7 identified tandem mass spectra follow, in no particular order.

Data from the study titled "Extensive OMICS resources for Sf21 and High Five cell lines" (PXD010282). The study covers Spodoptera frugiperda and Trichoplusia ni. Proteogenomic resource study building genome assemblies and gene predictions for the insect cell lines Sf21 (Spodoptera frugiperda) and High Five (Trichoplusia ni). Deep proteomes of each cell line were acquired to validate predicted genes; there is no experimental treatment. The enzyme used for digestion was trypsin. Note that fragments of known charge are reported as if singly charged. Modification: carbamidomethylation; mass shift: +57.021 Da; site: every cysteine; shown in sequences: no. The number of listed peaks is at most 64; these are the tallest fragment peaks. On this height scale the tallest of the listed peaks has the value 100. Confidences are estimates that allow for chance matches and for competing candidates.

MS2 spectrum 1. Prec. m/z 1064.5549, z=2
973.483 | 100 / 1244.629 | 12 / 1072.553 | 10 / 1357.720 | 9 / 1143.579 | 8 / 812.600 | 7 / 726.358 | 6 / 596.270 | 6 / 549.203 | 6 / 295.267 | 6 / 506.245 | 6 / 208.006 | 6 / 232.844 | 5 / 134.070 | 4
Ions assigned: 506.245 y4, 973.483 y8, 1072.553 y9 +V, 1143.579 y10 +A, 1244.629 y11 +T, 1357.720 y12 +L
Sequence: LDLSDNLLTAVPQEIEETK
Confidence: highly likely
Alternative assignments: none

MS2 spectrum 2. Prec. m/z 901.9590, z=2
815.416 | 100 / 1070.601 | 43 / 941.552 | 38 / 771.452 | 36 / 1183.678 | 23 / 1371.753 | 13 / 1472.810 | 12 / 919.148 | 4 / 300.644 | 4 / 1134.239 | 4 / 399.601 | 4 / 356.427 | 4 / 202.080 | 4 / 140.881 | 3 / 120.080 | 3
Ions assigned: 771.452 y6, 941.552 y8 +GL, 1070.601 y9 +E, 1183.678 y10 +L, 1371.753 y12 +GM, 1472.810 y13 +T, 202.080 b2 +NS
Sequence: NSETGMLEGLPLSWLR
Confidence: highly likely
Alternative assignments: none

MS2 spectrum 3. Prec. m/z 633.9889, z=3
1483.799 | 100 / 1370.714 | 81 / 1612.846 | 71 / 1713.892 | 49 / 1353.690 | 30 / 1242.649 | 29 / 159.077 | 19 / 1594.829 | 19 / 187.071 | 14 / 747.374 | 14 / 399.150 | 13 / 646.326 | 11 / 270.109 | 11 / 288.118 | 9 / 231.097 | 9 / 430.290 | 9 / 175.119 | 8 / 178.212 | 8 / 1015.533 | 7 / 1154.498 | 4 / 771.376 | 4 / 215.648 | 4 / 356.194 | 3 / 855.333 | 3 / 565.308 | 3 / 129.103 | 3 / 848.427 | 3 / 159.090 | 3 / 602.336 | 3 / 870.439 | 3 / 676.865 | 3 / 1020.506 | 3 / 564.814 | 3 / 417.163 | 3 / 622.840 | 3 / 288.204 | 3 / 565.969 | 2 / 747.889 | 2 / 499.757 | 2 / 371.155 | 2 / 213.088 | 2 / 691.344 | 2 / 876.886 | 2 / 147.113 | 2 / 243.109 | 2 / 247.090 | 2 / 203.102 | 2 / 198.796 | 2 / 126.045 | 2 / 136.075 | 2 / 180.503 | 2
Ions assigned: 175.119 y1 +R, 430.290 y3 +VR, 215.648 y3^2, 602.336 y5 +GD, 1015.533 y9, 564.814 y10^2 +I, 1242.649 y11 +N, 1370.714 y12 +Q, 1483.799 y13 +I, 1612.846 y14 +E, 1713.892 y15 +T, 187.071 b2 +DA, 288.118 b3 +T, 417.163 b4 +E, 771.376 y7-17, 870.439 y8-17, 499.757 y9-17^2, 1353.690 y12-17, 676.865 y12-18^2, 1594.829 y14-18, 270.109 b3-18, 399.150 b4-18, 159.077 a2, 203.102 int TE-28, 213.088 int TE-18, 231.097 int TE, 243.109 int QN, 356.194 int IQN
Sequence: DATEIQNIQVGEGDVRR
Confidence: almost certain
Alternative assignments: none

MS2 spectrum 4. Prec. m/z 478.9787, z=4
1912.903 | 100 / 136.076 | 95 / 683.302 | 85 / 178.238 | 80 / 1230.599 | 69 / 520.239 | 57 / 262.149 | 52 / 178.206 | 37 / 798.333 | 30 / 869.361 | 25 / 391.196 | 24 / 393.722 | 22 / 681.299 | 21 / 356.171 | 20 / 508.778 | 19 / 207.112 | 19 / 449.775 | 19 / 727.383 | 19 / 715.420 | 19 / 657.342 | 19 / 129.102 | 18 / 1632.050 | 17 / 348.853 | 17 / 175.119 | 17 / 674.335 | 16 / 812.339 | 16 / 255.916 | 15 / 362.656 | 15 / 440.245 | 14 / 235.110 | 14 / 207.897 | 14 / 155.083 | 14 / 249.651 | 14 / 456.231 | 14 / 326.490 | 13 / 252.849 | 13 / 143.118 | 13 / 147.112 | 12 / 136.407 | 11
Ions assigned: 175.119 y1 +R, 262.149 y2 +S, 391.196 y3 +E, 520.239 y4 +E, 683.302 y5 +Y, 798.333 y6 +D, 869.361 y7 +A, 681.299 y11^2, 348.853 b9^3, 1230.599 b11 +AD, 1912.903 precursor, 356.171 int HFA, 136.076 immonium Y
Sequence: HSTLLHFAHADYEESR
Confidence: almost certain
Alternative assignments: none

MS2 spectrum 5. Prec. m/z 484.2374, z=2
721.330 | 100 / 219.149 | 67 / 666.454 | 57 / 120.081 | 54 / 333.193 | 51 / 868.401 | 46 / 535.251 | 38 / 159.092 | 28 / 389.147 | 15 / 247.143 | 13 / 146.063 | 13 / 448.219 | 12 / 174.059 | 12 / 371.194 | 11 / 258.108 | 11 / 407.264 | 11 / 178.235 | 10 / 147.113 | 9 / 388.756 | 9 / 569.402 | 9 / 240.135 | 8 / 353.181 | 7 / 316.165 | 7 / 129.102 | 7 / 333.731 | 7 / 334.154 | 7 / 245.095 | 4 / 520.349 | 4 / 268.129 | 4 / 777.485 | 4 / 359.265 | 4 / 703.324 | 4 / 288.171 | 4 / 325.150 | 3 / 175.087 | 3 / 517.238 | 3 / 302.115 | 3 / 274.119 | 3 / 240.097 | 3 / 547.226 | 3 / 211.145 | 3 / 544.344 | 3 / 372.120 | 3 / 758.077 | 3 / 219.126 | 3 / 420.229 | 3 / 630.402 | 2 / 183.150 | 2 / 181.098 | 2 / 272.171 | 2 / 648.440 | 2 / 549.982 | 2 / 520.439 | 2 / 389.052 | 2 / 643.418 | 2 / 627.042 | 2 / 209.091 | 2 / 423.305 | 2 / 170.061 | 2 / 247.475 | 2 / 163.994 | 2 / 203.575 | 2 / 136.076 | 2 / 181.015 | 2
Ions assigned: 147.113 y1 +K, 333.193 y2 +W, 448.219 y3 +D, 535.251 y4 +S, 268.129 y4^2, 721.330 y5 +W, 868.401 y6 +F, 247.143 b2 +VF, 129.102 y1-18, 316.165 y2-17, 517.238 y4-18, 703.324 y5-18, 219.149 a2, 274.119 int WS, 302.115 int DW, 334.154 int FW, 389.147 int WSD, 120.081 immonium F, 159.092 immonium W
Sequence: VFWSDWK
Confidence: almost certain
Alternative assignments: none

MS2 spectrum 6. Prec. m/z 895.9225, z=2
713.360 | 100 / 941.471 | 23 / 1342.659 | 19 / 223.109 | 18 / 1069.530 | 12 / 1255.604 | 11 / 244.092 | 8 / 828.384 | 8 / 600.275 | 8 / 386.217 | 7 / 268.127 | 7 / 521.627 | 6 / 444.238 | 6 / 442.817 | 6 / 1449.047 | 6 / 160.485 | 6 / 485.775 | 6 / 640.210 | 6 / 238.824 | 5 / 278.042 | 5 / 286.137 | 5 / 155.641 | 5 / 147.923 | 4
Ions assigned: 386.217 y4, 713.360 y7 +PTE, 828.384 y8 +D, 941.471 y9 +L, 1069.530 y10 +Q, 1255.604 y11 +W, 1342.659 y12 +S, 223.109 a2
Sequence: SYPTSWQLDPTEGPGR
Confidence: highly likely
Alternative assignments: none

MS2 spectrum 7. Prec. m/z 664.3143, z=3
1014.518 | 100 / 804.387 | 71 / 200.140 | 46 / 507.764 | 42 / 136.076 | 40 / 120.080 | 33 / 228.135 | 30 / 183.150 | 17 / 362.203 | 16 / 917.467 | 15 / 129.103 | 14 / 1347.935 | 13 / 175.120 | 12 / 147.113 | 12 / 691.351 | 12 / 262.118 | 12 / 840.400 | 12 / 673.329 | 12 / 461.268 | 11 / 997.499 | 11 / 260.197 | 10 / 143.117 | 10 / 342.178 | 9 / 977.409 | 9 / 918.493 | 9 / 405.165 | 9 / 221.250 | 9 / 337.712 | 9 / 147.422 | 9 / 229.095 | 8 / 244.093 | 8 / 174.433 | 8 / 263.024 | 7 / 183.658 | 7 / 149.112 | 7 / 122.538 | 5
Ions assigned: 147.113 y1 +K, 362.203 y4 +GSA, 461.268 y5 +V, 804.387 y8 +NND, 917.467 y9 +L, 1014.518 y10 +P, 507.764 y10^2, 228.135 b2 +NL, 342.178 b3 +N, 977.409 b8, 129.103 y1-18, 997.499 y10-17, 200.140 a2, 229.095 int NN, 244.093 int NE, 262.118 int NF, 120.080 immonium F
Sequence: NLNMNFNEPLNNDVGSAK
Confidence: highly likely
Alternative assignments: none